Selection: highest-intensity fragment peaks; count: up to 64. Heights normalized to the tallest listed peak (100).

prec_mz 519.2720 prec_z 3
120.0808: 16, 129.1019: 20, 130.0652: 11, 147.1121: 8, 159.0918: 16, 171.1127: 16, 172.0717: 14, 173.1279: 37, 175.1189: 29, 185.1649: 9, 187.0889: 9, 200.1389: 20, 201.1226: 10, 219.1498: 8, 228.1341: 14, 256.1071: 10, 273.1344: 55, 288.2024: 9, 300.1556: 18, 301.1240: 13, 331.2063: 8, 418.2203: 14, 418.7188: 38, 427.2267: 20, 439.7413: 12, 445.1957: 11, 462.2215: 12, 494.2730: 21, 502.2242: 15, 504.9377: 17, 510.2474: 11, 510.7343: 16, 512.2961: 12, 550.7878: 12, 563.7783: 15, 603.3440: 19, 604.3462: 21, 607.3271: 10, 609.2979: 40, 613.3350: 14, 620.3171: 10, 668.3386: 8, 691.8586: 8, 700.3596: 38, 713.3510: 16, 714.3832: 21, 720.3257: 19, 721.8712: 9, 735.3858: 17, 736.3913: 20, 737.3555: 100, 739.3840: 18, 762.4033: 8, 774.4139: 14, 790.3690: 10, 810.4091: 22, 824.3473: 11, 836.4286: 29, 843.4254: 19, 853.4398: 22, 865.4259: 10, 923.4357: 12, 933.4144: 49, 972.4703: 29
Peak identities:
mz,ion
129.1019,a_1+
175.1189,y_1+
288.2024,y_2+
512.2961,y_4+
550.7878,y_9++
607.3271,y_10++
613.3350,y_5+
691.8586,y_12-NH3++
700.3596,y_12++
714.3832,y_6+
843.4254,y_7+
972.4703,y_8+
Likeliest peptide: [+43.0058]-IGEIKEETTSHLR [less likely] / IGEIK[+43.0058]EETTSHLR [less likely]
Same sequence; the site is what is uncertain.
Measured neutral mass: 1554.794 Da

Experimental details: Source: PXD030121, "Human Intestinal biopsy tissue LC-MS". Organism(s): Homo sapiens. Conditions of this sample: material: colon biopsy tissue; clinical group: severe ulcerative colitis; treatment: none (no infliximab history). Digestion protease: trypsin. Instrument and fragmentation method: Orbitrap Exploris 480, HCD.